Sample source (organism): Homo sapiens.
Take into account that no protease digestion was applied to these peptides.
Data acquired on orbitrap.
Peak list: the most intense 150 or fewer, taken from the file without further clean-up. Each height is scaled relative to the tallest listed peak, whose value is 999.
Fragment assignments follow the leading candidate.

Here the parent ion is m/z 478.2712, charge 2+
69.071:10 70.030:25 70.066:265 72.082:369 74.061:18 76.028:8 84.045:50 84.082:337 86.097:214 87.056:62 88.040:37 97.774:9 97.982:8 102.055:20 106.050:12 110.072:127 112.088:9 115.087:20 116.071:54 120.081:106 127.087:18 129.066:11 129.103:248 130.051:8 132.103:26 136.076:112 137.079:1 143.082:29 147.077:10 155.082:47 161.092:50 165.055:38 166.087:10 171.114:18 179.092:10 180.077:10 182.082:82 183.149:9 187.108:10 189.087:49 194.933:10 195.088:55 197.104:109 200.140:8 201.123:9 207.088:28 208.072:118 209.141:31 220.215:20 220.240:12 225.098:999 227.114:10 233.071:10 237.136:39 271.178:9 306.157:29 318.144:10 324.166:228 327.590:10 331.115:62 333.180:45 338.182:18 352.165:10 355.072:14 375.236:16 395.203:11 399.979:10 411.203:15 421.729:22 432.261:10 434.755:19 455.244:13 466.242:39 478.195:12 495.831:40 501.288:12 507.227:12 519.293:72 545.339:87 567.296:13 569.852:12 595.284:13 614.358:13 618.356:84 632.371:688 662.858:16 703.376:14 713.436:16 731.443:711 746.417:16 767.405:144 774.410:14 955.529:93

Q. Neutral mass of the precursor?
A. With 1.00728 as the proton mass, (m/z − 1.00728) × 2 = 954.528 Da.

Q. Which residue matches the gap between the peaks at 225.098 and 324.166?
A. Observed 99.068, residue mass 99.068, matched to valine (V).

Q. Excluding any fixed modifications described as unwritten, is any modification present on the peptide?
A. Nope.

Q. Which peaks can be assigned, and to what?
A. [(132.103, "y1 +I"), (375.236, "y3 +SR"), (545.339, "y5 +GI"), (632.371, "y6 +S"), (731.443, "y7 +V"), (434.755, "y8 2+ +H"), (225.098, "b2 +SH"), (324.166, "b3 +V"), (411.203, "b4 +S"), (271.178, "y2-NH3"), (614.358, "y6-H2O"), (713.436, "y7-H2O"), (207.088, "b2-H2O"), (306.157, "b3-H2O"), (197.104, "a2"), (955.529, "precursor"), (171.114, "internal-GI"), (187.108, "internal-VS"), (201.123, "internal-IS"), (209.141, "internal-HV-CO"), (237.136, "internal-HV"), (72.082, "Imm-V"), (86.097, "Imm-L/I"), (110.072, "Imm-H"), (112.088, "Imm-R-NH3")]

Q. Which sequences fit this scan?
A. SHVSGISRI
Match confidence: firm, 99%

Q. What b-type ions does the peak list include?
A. b2, b3 and b4.

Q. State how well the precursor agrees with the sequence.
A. Computed m/z 478.2696, giving +3.3 ppm error.